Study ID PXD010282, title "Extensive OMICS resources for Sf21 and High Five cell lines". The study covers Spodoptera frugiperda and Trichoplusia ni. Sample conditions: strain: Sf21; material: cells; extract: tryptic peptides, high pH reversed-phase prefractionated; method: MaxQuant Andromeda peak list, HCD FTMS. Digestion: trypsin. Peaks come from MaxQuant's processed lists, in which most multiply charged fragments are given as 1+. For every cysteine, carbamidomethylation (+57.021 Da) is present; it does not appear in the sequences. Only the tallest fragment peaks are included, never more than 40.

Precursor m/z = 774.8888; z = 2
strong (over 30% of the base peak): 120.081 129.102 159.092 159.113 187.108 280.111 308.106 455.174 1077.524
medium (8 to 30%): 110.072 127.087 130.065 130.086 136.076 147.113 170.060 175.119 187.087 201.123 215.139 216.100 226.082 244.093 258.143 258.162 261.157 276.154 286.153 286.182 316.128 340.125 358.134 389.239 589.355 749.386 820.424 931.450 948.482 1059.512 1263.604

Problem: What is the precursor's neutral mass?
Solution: Subtract 1.00728 from the m/z and multiply the result by 2: 1547.763 Da.

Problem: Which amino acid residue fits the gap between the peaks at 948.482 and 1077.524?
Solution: The spacing comes out at 129.042. That corresponds to glutamate (E), residue mass 129.043.

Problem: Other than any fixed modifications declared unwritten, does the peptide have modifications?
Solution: No, there is none to report.

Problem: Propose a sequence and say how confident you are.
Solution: SVVWEQACSLLEK
Posterior probability: 99%

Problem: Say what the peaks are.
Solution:
187.108: b(2)
159.113: a(2)
159.092: imm. W
1077.524: y(9)
129.102: y(1)-H2O
147.113: y(1)
820.424: y(7)
948.482: y(8)
1263.604: y(10)
749.386: y(6)
389.239: y(3)
931.450: y(8)-NH3
276.154: y(2)
316.128: WE internal
589.355: y(5)
130.086: y(1)-NH3
1059.512: y(9)-H2O
286.153: VW internal
258.162: VW-CO internal
258.143: y(2)-H2O
201.123: SL internal

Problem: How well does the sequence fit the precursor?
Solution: -1.5 ppm, based on a calculated m/z of 774.8900.

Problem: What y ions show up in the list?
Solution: y1, y2, y3, y5, y6, y7, y8, y9 and y10.